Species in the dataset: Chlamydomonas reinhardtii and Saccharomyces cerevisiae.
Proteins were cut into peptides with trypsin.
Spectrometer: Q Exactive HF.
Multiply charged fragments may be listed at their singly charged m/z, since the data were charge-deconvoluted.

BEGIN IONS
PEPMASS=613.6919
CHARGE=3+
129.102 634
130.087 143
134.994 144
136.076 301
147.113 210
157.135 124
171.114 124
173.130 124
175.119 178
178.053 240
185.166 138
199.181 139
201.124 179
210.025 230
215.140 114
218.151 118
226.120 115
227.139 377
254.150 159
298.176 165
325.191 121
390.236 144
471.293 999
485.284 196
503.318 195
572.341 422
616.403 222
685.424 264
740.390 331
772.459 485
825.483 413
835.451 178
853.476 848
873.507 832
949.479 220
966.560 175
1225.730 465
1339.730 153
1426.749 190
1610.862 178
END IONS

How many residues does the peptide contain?
The peptide has 18 residues.

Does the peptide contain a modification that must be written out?
No, none.

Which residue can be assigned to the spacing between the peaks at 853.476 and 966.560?
It works out to 113.084, which fits leucine or isoleucine (L/I) (residue mass 113.084).

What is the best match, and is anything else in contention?
TPGLKNELITSLTPGVAK
Estimated confidence: 0.99

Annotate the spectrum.
| m/z | ion |
|---|---|
| 147.113 | y1+ |
| 218.151 | y2+ |
| 471.293 | y5+ |
| 572.341 | y6+ |
| 685.424 | y7+ |
| 772.459 | y8+ |
| 873.507 | y9+ |
| 740.390 | b7+ |
| 853.476 | b8+ |
| 966.560 | b9+ |
| 129.102 | y1-H2O+ |
| 130.087 | y1-NH3+ |
| 201.124 | y2-NH3+ |
| 485.284 | y10-NH3++ |
| 171.114 | a2+ |
| 825.483 | a8+ |
| 215.140 | internal-IT |
| 254.150 | internal-PGV |

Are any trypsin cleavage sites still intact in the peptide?
1, namely after K5.

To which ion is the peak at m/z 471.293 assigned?
Identity of m/z 471.293: y5+ - the last 5 residues (PGVAK), charge 1+.